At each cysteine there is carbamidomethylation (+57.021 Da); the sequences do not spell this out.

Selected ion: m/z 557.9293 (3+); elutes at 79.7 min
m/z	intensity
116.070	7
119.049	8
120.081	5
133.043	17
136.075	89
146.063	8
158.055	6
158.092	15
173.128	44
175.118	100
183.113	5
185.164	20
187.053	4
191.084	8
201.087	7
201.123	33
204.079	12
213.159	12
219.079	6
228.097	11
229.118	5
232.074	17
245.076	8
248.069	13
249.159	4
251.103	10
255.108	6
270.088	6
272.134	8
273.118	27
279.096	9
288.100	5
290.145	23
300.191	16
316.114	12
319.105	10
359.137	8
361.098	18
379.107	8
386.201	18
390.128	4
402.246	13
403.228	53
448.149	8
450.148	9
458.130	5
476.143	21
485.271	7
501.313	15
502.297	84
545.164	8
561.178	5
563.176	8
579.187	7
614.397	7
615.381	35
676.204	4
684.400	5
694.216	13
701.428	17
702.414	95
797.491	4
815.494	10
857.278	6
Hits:
1. MSCAEDYLSLVLN(+0.98)R | near certain
Elemental formula: C70H114N18O25S2
Calculated monoisotopic mass: 1670.7644 Da
Mass error: +1.0 ppm
Share of listed intensity explained: 86%
Cleavages seen: 12 of 13
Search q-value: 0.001
Protein match: Albumin (ALB, A0A6I9IHM8)
Location: 469-482
Species: Vicugna pacos
Precursor neutral mass: 1670.766 Da
Order taken from the database: M1-S2
Fragment annotation: 175.118 -> y1; 290.145 -> y2; 403.228 -> y3; 502.297 -> y4; 615.381 -> y5; 702.414 -> y6; 815.494 -> y7; 219.079 -> b2; 379.107 -> b3; 450.148 -> b4; 579.187 -> b5; 694.216 -> b6; 857.278 -> b7; 158.092 -> y1-NH3; 272.134 -> y2-H2O; 273.118 -> y2-NH3; 386.201 -> y3-NH3; 485.271 -> y4-NH3; 684.400 -> y6-H2O; 797.491 -> y7-H2O; 361.098 -> b3-H2O; 561.178 -> b5-H2O; 676.204 -> b6-H2O; 191.084 -> a2; 173.128 -> LS-CO internal; 183.113 -> LS-H2O internal; 185.164 -> LV-CO internal; 201.087 -> AE internal; 201.123 -> LS internal; 204.079 -> CA-CO internal; 213.159 -> LV internal; 229.118 -> LN(+0.98) internal; 232.074 -> CA internal; 245.076 -> ED internal; 248.069 -> SC internal; 251.103 -> DY-CO internal; 279.096 -> DY internal; 300.191 -> SLV internal; 316.114 -> AED internal; 319.105 -> SCA internal; 448.149 -> SCAE internal; 476.143 -> CAED internal; 133.043 -> immonium C(cam); 136.075 -> immonium Y

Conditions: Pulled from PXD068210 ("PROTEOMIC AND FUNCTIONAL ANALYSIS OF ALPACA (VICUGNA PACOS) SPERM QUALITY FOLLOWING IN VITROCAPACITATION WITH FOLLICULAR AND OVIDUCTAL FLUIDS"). The sample analysed here came from Vicugna pacos. Protein cleavage by trypsin. MS instrument: Q Exactive | fragmentation: HCD.